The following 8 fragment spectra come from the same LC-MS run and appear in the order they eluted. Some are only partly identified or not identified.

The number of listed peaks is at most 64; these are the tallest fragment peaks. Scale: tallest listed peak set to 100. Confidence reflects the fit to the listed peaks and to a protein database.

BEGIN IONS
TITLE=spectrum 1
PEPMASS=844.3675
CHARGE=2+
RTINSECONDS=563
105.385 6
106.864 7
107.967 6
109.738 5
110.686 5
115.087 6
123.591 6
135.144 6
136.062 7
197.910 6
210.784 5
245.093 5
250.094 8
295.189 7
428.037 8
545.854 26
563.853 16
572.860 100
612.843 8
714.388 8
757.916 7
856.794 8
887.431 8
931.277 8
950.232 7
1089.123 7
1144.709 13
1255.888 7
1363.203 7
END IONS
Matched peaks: none
Top candidate: not identified

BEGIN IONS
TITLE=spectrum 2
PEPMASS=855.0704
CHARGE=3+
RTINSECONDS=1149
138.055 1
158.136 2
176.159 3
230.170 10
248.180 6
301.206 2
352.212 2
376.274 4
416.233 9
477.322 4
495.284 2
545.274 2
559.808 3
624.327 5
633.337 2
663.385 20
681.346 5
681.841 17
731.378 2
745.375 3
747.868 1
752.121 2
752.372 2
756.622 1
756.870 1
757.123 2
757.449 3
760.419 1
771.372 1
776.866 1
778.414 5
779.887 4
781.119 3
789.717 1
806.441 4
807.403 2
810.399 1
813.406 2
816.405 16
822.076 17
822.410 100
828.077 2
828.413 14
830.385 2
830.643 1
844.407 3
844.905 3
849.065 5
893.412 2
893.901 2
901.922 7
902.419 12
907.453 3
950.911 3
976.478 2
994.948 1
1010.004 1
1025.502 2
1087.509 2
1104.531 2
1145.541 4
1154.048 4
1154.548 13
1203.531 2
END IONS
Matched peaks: none
Top candidate: no confident match

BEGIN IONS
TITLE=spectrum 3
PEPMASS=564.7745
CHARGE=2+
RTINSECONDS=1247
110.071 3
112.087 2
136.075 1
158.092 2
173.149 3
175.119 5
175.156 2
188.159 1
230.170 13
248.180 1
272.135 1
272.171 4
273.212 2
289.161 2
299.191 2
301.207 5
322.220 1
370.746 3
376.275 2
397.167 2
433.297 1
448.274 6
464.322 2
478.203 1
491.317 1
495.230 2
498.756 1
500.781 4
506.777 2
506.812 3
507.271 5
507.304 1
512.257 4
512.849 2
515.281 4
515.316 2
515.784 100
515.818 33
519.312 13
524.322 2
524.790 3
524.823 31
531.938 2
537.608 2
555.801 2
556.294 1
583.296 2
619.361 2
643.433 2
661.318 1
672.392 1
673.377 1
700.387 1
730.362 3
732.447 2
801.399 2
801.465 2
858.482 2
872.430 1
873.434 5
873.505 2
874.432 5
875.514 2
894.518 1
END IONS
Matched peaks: 112.087: R-NH3 immonium, 158.092: y1-NH3, 175.119: y1, 230.170: intact tag, 272.135: y2-NH3, 273.212: a1, 289.161: y2, 301.207: b1, 448.274: b2, 491.317: a3, 512.257: y5-H3PO4, 515.784: prec-H3PO4++, 519.312: b3, 583.296: y6-H3PO4, 730.362: y7-H3PO4
Top candidate: [TMT6plex]-AFAPGS[Phospho]NR
Confidence in the match: highly likely, 85%
Lower-ranked matches: none
Modified residues: a TMT 6/10/11-plex tag on the N-terminus and phosphorylation on S6 | Precursor mass error: +1.5 ppm

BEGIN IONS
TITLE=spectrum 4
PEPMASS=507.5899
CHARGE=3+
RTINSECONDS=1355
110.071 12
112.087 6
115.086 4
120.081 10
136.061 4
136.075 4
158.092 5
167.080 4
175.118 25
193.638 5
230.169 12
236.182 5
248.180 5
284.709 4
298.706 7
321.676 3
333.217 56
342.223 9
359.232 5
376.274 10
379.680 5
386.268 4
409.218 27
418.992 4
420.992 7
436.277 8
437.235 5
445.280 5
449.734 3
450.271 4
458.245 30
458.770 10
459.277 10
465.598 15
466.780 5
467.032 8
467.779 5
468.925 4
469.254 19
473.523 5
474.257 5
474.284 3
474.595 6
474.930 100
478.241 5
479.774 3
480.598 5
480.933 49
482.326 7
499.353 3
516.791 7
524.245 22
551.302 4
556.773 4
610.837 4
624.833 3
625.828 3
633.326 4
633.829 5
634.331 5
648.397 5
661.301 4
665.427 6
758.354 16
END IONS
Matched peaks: none
Top candidate: no confident match

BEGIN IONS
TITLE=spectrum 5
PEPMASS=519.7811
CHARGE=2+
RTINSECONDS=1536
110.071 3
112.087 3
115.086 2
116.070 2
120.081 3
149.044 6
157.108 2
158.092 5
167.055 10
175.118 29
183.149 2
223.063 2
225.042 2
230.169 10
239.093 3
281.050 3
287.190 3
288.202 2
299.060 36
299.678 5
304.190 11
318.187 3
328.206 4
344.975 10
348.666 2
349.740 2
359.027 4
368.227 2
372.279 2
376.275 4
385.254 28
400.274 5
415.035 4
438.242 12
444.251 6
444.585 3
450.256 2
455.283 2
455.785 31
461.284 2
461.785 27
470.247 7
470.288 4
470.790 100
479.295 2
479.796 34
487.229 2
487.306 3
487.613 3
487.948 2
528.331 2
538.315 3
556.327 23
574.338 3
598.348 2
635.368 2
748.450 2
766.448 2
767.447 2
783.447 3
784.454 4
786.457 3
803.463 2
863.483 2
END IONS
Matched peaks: 112.087: R-NH3 immonium, 157.108: y1-H2O, 158.092: y1-NH3, 175.118: y1, 230.169: intact tag, 287.190: b1, 288.202: y2, 368.227: y3-NH3, 372.279: a2, 385.254: y3, 400.274: b2, 470.790: prec-H3PO4++, 487.306: b3, 556.327: b4-H3PO4
Top candidate: [TMT6plex]-GLSS[Phospho]PLR
Confidence in the match: more likely than not, 75%
Lower-ranked matches: none

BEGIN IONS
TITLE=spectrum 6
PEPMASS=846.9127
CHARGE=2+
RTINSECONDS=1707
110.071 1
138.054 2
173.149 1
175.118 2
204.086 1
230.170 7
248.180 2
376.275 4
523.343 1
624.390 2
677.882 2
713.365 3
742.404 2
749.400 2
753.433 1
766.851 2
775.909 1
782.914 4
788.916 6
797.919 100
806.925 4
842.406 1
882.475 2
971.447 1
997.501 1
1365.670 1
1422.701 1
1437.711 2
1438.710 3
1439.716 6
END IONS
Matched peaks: 230.170: intact tag, 376.275: y1, 523.343: y2, 624.390: y3, 677.882: y7++, 713.365: b4-H3PO4, 742.404: y8++, 753.433: y4, 797.919: prec-H3PO4++, 842.406: b5-H3PO4, 882.475: y5, 971.447: b6-H3PO4, 997.501: y6
Top candidate: [Acetyl]-S[Phospho]EK[TMT6plex]DEETFK[TMT6plex]
Confidence in the match: almost certain, 99%
Lower-ranked matches: none
Modified residues: acetylation on the N-terminus, phosphorylation on S1, a TMT 6/10/11-plex tag on K3 and a TMT 6/10/11-plex tag on K9 | Precursor mass error: +2.8 ppm

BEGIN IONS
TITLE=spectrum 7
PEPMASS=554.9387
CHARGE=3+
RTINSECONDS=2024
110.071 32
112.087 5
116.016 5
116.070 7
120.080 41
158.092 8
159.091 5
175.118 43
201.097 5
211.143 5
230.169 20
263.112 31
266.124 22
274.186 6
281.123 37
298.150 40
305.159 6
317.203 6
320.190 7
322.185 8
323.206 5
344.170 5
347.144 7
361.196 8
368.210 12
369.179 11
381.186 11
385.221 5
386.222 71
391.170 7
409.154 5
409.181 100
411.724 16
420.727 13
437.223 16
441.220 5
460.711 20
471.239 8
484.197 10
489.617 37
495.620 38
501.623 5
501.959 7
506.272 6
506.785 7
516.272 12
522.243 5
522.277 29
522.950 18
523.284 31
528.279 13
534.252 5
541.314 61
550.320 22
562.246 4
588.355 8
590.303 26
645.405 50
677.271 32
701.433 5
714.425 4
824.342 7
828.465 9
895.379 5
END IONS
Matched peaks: 112.087: R-NH3 immonium, 120.080: F immonium, 158.092: y1-NH3, 175.118: y1, 230.169: intact tag, 305.159: y2-NH3, 317.203: b1, 320.190: b4-H3PO4++, 322.185: y2, 323.206: y5++, 369.179: b4++, 386.222: b2-H3PO4, 460.711: b6-H3PO4++, 484.197: b2, 522.277: prec-H3PO4+++, 541.314: y9-H3PO4++, 590.303: y9++, 645.405: y5, 714.425: y6-H3PO4, 828.465: y7-H3PO4
Top candidate: [TMT6plex]-SS[Phospho]PRNS[Phospho]PLLFR
Confidence in the match: highly likely, 85%
Lower-ranked matches: none
Modified residues: a TMT 6/10/11-plex tag on the N-terminus, phosphorylation on S2 and phosphorylation on S6 | Precursor mass error: +2.9 ppm

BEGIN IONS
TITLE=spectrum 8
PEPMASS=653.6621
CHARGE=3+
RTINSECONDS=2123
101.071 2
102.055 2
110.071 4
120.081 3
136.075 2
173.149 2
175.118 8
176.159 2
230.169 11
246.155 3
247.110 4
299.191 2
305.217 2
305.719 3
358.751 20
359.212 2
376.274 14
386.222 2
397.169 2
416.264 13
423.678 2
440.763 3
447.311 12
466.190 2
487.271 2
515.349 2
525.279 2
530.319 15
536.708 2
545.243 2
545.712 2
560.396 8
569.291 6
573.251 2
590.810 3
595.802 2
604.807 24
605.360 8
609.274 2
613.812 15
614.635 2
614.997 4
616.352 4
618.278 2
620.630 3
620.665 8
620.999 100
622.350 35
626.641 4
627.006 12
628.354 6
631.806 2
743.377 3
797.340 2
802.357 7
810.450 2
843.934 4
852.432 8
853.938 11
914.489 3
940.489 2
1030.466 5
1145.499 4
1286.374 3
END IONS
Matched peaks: 101.071: Q immonium, 102.055: E immonium, 175.118: y1, 230.169: intact tag, 358.751: y4++, 359.212: b1, 416.264: y5++, 487.271: b2, 515.349: y2-NH3, 530.319: y7++, 620.999: prec-H3PO4+++, 622.350: y9-H3PO4++, 802.357: b5-H3PO4, 843.934: b11-H3PO4++, 1030.466: b7-H3PO4, 1145.499: b8-H3PO4
Top candidate: [TMT6plex]-EQMS[Phospho]DIDDAIK[TMT6plex]R
Confidence in the match: more likely than not, 80%
Lower-ranked matches: none

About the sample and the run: The specimen is from Danio rerio. The study asks how loss of the fatty acid elongase elovl6 rewires lipid and glucose metabolism in zebrafish liver. Livers of wild-type and elovl6 knockout fish (three fish pooled per sample, three samples per genotype) were analysed by transcriptomics, TMT proteomics and TMT phosphoproteomics. These runs are high-pH fractions of one TMT-labelled, phosphopeptide-enriched pool holding both genotypes. Recorded for this sample: material: liver; extract: IMAC phosphopeptide enrichment; tmt mix: wild type and elovl6 knockout livers. Protein cleavage by trypsin. How were the spectra acquired? On Q Exactive Plus, using HCD.